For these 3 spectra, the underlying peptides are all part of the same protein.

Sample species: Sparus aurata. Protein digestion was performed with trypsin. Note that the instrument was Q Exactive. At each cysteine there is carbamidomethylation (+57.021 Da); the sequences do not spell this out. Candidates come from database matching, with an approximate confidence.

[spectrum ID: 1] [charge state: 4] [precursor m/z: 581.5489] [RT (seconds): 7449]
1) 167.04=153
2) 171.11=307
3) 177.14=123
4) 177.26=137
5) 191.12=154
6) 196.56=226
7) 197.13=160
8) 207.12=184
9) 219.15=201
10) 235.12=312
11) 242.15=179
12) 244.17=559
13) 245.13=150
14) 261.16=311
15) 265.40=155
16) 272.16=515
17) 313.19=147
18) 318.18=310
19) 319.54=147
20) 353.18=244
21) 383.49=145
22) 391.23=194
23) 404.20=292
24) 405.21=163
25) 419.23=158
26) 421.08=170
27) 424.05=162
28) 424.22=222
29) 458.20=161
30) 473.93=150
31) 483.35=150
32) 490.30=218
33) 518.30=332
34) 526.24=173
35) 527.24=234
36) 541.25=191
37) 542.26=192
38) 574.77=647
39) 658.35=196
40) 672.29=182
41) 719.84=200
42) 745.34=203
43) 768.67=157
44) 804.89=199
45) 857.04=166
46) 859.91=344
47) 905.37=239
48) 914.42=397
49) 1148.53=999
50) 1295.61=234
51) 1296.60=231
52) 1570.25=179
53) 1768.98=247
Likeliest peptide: TGIFVPTGLAAFPHELMHCPK [confident, 99%]
Peak labels: 242.15 [internal GLA], 244.17 [y2], 272.16 [b3], 313.19 [internal GLAA], 318.18 [internal GIF], 391.23 [a4], 404.20 [y3], 419.23 [b4], 490.30 [a5], 518.30 [b5], 526.24 [y8++], 541.25 [y4], 574.77 [y9++], 745.34 [internal PHELMH], 914.42 [y7], 1148.53 [y9], 1295.61 [y10]

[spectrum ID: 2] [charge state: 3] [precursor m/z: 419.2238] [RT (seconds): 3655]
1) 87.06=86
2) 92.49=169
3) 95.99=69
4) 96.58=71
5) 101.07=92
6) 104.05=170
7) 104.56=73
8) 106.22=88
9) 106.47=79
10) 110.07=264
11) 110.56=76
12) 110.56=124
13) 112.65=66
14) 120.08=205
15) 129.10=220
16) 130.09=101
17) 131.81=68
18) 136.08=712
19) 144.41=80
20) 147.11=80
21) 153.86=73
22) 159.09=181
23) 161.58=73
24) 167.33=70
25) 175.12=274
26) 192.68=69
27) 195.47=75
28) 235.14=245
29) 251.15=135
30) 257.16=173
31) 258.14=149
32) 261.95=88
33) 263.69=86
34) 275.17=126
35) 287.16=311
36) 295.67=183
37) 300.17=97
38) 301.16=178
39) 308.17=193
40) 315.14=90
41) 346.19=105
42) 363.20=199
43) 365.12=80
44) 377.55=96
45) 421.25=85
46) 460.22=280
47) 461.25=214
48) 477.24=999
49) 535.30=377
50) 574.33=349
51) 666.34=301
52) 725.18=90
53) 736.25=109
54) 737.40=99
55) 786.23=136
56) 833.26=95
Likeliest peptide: GLHLNMLNSTR [confident, 99%]
Peak labels: 87.06 [imm. N], 104.05 [imm. M], 110.07 [imm. H], 175.12 [y1], 308.17 [b3], 363.20 [y3], 421.25 [b4], 460.22 [y4-NH3], 477.24 [y4], 535.30 [b5], 666.34 [b6]

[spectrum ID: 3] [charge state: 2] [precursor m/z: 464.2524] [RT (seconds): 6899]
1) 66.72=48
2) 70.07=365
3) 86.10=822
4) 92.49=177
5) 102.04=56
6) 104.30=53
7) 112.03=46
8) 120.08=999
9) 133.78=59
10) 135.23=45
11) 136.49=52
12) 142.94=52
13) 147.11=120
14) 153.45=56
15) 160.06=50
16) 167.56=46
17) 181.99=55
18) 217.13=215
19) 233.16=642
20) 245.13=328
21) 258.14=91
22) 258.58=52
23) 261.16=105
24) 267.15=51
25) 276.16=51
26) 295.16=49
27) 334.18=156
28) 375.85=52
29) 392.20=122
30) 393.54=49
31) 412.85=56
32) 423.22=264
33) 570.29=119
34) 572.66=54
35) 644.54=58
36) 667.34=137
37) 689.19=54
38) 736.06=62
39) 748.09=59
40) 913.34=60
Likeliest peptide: LFPFFEK [confident, 99%]
Peak labels: 70.07 [imm. P], 86.10 [imm. L/I], 120.08 [imm. F], 147.11 [y1], 217.13 [internal FP-CO], 233.16 [a2], 245.13 [internal FP], 258.14 [y2-H2O], 261.16 [b2], 276.16 [y2], 334.18 [y5++], 392.20 [internal FPF], 423.22 [y3], 570.29 [y4], 667.34 [y5]

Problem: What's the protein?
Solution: Epoxide hydrolase 1 (LOC115596303, A0A671YVR0).

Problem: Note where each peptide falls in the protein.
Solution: GLHLNMLNSTR (392-402), LFPFFEK (430-436), TGIFVPTGLAAFPHELMHCPK (538-558).

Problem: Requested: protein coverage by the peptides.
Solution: Residue count: 39 covered of 602 total (6%).